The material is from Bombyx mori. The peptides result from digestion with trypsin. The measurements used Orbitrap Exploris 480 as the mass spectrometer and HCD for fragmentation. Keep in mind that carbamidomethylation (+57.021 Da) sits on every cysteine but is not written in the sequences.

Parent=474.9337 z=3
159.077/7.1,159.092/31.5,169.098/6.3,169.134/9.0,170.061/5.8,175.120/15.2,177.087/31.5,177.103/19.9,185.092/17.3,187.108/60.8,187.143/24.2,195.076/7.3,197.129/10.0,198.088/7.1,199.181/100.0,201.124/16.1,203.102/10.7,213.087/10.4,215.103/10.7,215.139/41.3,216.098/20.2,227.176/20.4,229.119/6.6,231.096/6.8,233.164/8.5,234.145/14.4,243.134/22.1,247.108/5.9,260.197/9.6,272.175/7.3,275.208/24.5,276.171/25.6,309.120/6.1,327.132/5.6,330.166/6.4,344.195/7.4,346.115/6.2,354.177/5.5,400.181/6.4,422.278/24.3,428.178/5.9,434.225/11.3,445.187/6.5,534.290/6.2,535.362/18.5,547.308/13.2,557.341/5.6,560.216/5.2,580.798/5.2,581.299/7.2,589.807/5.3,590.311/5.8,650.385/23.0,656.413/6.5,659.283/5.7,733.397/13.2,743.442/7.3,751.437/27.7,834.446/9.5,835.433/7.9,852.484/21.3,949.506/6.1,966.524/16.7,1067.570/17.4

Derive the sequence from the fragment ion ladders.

With m/z 474.9337 and charge 3+, the precursor has a neutral mass of 1421.779 Da.

Reading the y ions from the C-terminus, with water plus a proton (19.018) as the start:
y2 275.208: +256.190 = a mass that would fit K + K
y3 422.278: +147.070 = F
y4 535.362: +113.084 = L/I
y5 650.385: +115.023 = D
y6 751.437: +101.052 = T
y7 852.484: +101.047 = T
y8 966.524: +114.040 = N
y9 1067.570: +101.046 = T
Final y -> MH+: 355.22 = a stretch that the mass alone does not identify

Partial sequence: <gap 355.22>TNTTDLF<gap 256.190>. Mass does not tell L from I, so L stands for either.

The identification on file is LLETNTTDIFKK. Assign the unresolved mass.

LLE accounts for the 355.22 gap (calc. 355.211).
KK accounts for the 256.190 gap (calc. 256.190).
Its calculated mass is 1421.777 Da, and the precursor gives 1421.779.

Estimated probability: 99%
What each peak is:
- 199.181: a2
- 751.437: y6
- 275.208: y2
- 422.278: y3
- 650.385: y5
- 852.484: y7
- 227.176: b2
- 535.362: y4
- 1067.570: y9
- 966.524: y8
- 330.166: TDI internal
- 534.290: y9++
- 949.506: y8-NH3
- 590.311: y10-H2O++ 13C
- 589.807: y10-H2O++